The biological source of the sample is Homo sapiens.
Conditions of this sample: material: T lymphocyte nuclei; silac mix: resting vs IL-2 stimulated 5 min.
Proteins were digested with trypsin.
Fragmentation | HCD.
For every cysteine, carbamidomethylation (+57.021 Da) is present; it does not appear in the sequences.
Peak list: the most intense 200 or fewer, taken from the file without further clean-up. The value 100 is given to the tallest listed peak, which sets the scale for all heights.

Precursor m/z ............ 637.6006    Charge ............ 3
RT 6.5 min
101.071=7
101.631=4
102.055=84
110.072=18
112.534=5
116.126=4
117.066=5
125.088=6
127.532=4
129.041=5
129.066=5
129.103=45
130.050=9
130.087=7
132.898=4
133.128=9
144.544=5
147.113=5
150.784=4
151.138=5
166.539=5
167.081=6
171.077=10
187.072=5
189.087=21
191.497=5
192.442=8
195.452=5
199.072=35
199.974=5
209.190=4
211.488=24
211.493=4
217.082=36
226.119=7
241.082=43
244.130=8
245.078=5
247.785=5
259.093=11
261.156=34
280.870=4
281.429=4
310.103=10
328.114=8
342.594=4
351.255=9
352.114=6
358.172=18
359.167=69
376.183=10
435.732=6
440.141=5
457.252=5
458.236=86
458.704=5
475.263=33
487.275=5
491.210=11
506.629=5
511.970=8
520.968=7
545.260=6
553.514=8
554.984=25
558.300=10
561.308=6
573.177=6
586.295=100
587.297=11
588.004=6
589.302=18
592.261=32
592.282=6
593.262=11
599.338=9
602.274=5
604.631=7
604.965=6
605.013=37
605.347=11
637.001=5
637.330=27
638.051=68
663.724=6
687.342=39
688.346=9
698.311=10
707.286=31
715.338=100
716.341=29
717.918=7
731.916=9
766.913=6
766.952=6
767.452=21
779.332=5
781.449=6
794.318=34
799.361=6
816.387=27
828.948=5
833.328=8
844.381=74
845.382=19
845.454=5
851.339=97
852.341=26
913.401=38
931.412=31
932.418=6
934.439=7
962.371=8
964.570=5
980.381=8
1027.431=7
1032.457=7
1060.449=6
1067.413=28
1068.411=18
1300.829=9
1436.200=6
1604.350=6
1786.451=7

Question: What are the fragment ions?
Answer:
147.11  y1 +K
261.16  y2 +N
376.18  y3 +D
491.21  y4 +D
592.26  y5 +T
707.29  y6 +D
794.32  y7 +S
851.34  y8 +G
980.38  y9 +E
1067.41  y10 +S
359.17  b3 +RSD
458.24  b4 +V
586.30  b5 +Q
715.34  b6 +E
358.17  b6++
844.38  b7 +E
931.41  b8 +S
1060.45  b9 +E
129.10  y1-H2O
130.09  y1-NH3
244.13  y2-NH3
833.33  y8-H2O
962.37  y9-H2O
698.31  b6-NH3
913.40  b8-H2O
558.30  a5
687.34  a6
816.39  a7
1032.46  a9
187.07  int(EG)
189.09  int(ES-CO)
199.07  int(ES-H2O)
217.08  int(ES)
241.08  int(EE-H2O)
259.09  int(EE)
101.07  imm Q
102.06  imm E
587.30  b5 iso1
593.26  y5 iso1
688.35  a6 iso1
716.34  b6 iso1
845.38  b7 iso1
852.34  y8 iso1
932.42  b8 iso1
1068.41  y10 iso1

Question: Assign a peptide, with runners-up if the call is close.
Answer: RSDVQEESEGSDTDDNK
Certainty: almost certain, 99%
Competing matches: none in contention

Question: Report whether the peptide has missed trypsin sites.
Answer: 1 altogether: after R1.

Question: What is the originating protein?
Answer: Tyrosine-protein kinase BAZ1B (BAZ1B, Q9UIG0), residues 698 to 714.

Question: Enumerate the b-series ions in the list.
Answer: b3, b4, b5, b6, b7, b8 and b9.